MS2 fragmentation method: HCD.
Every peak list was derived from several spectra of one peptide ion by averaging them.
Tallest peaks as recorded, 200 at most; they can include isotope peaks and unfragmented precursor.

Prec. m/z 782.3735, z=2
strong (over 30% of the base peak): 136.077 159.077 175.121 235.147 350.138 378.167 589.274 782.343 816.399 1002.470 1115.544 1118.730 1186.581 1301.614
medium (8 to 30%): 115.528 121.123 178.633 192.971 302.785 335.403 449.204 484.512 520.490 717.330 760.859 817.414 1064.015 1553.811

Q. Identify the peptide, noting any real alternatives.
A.
1) VYDALE(cam)VQNGNER - 99%

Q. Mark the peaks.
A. 136.077 (imm. Y), 175.121 (y1), 235.147 (a2), 350.138 (int YDA), 378.167 (b3), 449.204 (b4), 589.274 (y5), 717.330 (y6), 816.399 (y7), 817.414 (y7 iso1), 1002.470 (y8), 1115.544 (y9), 1186.581 (y10), 1301.614 (y11)